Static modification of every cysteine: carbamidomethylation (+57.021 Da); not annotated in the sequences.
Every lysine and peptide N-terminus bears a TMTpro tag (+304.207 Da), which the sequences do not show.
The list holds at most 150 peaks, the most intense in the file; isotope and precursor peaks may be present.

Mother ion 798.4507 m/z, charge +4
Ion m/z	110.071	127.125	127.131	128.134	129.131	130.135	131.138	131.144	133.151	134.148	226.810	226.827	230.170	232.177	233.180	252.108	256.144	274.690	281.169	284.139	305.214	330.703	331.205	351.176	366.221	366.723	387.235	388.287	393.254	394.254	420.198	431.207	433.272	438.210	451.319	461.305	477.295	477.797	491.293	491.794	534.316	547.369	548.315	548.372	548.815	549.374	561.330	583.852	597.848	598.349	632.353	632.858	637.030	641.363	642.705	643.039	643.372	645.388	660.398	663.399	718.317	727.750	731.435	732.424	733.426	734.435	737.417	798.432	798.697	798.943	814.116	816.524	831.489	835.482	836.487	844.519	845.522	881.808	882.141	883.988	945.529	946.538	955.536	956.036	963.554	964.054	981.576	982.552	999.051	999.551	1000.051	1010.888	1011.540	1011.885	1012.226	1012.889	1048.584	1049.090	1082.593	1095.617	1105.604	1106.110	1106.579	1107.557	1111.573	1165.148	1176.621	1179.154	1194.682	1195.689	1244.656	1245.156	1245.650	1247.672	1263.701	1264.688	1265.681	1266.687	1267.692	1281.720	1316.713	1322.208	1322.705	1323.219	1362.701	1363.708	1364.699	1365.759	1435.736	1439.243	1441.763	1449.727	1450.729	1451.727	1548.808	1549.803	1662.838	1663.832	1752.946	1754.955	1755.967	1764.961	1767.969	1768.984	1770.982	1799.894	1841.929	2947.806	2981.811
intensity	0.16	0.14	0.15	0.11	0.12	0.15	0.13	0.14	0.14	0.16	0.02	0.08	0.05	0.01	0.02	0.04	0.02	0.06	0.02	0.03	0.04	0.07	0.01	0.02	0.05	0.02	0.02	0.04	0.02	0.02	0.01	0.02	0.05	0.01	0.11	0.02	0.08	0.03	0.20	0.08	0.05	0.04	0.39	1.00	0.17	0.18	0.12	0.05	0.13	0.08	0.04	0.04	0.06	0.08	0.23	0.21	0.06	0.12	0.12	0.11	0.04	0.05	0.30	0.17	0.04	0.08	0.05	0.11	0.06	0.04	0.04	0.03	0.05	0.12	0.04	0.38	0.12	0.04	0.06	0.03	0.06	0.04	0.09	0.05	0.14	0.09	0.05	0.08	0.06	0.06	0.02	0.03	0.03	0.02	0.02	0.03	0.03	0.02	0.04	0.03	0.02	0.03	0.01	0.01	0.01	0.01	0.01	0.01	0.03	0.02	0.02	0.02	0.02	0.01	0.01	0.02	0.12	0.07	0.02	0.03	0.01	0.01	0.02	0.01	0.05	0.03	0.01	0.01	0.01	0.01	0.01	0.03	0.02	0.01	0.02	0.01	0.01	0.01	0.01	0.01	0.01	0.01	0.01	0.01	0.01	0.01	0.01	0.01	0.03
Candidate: QQVALHNVSPKDPWFTADPK (confidence 65%); alternatively QQVAIHNVSPKDPWFTADPK (confidence 35%)
Neutral mass: 3189.774 Da
Identified fragments (top candidate): y1 +K (451.319), y2 +P (548.372), y2²⁺ (274.690), y3 +D (663.399), y4 +A (734.435), y5 +T (835.482), y6 +F (982.552), y8 +PW (1265.681), y11²⁺ +PKD (955.536), y12²⁺ +S (999.051), y13²⁺ +V (1048.584), y14²⁺ +N (1105.604), b1 +Q (433.272), b2 +Q (561.330), b3 +V (660.398), b4 +A (731.435), b5 +L (844.519), b6 +H (981.576), b6²⁺ (491.293), b7 +N (1095.617), b7²⁺ (548.315), b8 +V (1194.682), b8²⁺ (597.848), b9 +S (1281.720), b9²⁺ (641.363), b12²⁺ +PKD (963.554), b12³⁺ (642.705), b17²⁺ (1264.688), b18²⁺ +D (1322.208), b18³⁺ (881.808), y3-H2O (645.388), y8-H2O (1247.672), y9-H2O (1362.701), b9-H2O (1263.701), b9-H2O²⁺ (632.353), a5 (816.524), HN internal (252.108), PW-CO internal (256.144), PW internal (284.139), HNV internal (351.176), PWF internal (431.207), HNVS internal (438.210), PWFTAD internal (718.317), SPKD internal (732.424), Imm-H (110.071), whole tag (305.214), reporter (127.125), reporter (127.131), reporter (128.134), reporter (129.131), reporter (130.135), reporter (131.138), reporter (131.144), reporter (133.151), reporter (134.148), b6²⁺ 13C (491.794), b7²⁺ 13C (548.815), y2 13C (549.374), b8²⁺ 13C (598.349), b9-H2O²⁺ 13C (632.858), b12³⁺ 13C (643.039), b12³⁺ 13C2 (643.372), SPKD internal 13C (733.426), y5 13C (836.487), b5 13C (845.522), b18³⁺ 13C (882.141), y11²⁺ 13C (956.036), b12²⁺ 13C (964.054), y12²⁺ 13C (999.551), y12²⁺ 13C2 (1000.051), y13²⁺ 13C (1049.090), y14²⁺ 13C (1106.110), b8 13C (1195.689), y8 13C (1266.687), y8 13C2 (1267.692), b18²⁺ 13C (1322.705), y9-H2O 13C (1363.708), y9-H2O 13C2 (1364.699)

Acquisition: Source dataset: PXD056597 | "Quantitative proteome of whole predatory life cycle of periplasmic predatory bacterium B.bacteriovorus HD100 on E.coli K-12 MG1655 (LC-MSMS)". Species: Bdellovibrio bacteriovorus HD100. Conditions of this sample: strain: HD100 and K-12 MG1655; material: cell pellet; genotype: wild type; medium: Ca/HEPES buffer. Digestion was done with trypsin. Instrument of acquisition: Orbitrap Fusion Lumos.